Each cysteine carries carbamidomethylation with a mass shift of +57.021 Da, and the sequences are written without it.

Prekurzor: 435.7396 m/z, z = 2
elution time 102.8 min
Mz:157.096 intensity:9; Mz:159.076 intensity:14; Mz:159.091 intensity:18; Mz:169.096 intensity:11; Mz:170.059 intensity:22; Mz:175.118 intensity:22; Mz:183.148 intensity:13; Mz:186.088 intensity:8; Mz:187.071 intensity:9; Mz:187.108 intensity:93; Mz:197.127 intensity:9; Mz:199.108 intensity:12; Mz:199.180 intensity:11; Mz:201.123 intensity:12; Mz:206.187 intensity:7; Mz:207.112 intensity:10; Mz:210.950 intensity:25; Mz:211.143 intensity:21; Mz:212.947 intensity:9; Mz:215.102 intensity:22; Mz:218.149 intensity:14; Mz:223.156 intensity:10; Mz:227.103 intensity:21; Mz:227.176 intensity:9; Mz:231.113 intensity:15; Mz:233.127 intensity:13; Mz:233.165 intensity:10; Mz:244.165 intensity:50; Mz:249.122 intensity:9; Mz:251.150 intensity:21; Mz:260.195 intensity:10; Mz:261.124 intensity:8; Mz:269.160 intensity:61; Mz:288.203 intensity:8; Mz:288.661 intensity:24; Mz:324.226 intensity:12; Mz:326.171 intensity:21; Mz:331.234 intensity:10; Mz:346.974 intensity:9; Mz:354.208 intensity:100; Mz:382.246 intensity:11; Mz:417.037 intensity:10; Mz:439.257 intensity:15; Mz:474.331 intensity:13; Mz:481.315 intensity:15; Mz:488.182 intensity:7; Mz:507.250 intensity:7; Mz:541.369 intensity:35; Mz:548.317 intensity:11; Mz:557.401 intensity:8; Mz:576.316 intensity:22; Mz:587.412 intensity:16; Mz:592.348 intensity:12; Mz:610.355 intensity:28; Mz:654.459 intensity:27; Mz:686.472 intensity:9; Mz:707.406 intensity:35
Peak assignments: y2 at 269.16, y3 at 382.25, y4 at 481.32, y5 at 610.36, y6 at 707.41, y6++ at 354.21, b2 at 261.12, y2-H2O at 251.15, y5-H2O at 592.35, a2 at 233.13, int(PEV) at 326.17, int(PEVL) at 439.26, int(PEVLH) at 576.32
Ranking:
  YPEVLHI (very strong)
Mods: none
Elemental formula: C42H63N9O11
Calculated monoisotopic mass: 869.4647 Da
Precursor error: -0.1 ppm
Bond coverage: 5 of 6
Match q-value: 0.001
Source protein: Protease I (pfpI, O66869)
Protein positions: 80-86
Protein's organism: Aquifex aeolicus

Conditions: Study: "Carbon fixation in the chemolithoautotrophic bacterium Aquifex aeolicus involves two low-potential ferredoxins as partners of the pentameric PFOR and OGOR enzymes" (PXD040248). Species sampled: Aquifex aeolicus. Proteolytic enzyme: trypsin. Acquisition: HCD on Q Exactive.